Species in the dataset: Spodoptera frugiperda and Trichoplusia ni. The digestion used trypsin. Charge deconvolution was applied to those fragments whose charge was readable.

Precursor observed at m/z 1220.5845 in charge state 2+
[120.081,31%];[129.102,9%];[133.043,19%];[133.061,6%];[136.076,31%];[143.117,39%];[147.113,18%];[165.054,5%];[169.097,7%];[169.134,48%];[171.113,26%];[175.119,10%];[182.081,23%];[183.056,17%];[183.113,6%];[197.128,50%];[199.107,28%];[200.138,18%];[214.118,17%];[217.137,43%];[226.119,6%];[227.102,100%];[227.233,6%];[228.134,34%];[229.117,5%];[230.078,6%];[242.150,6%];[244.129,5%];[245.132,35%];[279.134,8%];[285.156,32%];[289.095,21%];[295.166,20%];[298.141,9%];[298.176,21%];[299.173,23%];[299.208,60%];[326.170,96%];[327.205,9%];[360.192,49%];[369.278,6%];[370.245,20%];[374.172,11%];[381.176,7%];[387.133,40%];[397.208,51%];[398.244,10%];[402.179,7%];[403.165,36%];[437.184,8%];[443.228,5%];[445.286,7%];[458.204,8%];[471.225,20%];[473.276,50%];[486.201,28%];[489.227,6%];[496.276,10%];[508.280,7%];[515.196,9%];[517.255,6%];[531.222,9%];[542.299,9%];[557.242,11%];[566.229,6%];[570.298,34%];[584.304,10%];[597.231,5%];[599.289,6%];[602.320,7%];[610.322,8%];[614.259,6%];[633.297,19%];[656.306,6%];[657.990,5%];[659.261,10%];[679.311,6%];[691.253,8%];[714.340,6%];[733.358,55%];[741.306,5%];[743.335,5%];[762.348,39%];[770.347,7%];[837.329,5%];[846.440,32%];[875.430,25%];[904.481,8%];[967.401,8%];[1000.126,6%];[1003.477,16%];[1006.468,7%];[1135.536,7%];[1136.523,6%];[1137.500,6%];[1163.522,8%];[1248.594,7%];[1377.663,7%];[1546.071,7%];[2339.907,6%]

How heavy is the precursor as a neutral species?
2439.154 Da, where the mass equals 2 times (m/z − 1.00728).

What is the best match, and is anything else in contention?
LMEPVYLC(cam)EIQC(cam)PEVAVGGIY
Match probability: 0.99

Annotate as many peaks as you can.
y1: 182.081
y2: 295.166
y5: 508.280
y9: 904.481
b2: 245.132
b3: 374.172
b4: 471.225
b5: 570.298
b6: 733.358
b7: 846.440
b8: 1006.468
b9: 1135.536
b10: 1248.594
a2: 217.137
a4: 443.228
a5: 542.299
imm. C(cam): 133.043
imm. Y: 136.076